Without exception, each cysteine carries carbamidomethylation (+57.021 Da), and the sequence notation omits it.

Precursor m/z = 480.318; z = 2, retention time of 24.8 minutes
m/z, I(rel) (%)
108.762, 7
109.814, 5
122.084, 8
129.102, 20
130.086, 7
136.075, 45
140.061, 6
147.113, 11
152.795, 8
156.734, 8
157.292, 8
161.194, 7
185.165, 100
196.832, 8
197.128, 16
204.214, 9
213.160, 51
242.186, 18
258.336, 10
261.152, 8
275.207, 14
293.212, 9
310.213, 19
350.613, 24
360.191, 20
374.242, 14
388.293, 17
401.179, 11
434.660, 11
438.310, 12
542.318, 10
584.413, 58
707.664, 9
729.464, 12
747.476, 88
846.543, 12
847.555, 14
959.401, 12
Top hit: IVYPVLKK
Match probability: 99%
Cleavages seen: 6 of 7; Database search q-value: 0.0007; Protein match: VWFA domain-containing protein (Fjoh_2058, A5FI82); Position in protein: 226-233; Protein's organism: Flavobacterium johnsoniae
Interpreted peaks:
y1-H2O 129.102
y1-NH3 130.086
immonium Y 136.075
y1 147.113
a2 185.165
int. PV 197.128
b2 213.160
int. LK 242.186
y2 275.207
int. PVL 310.213
int. VYP 360.191
y6++ 374.242
y3 388.293
int. PVLK 438.310
y5 584.413
y6 747.476
y7 846.543

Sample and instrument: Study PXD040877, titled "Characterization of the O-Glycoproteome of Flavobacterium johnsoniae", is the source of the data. The analysed material came from Flavobacterium johnsoniae UW101. Sample details: strain: UW101; extract: SDS-PAGE gel bands, trypsin digest. Proteolysis was carried out with trypsin. MS/MS acquired on Orbitrap Fusion Lumos.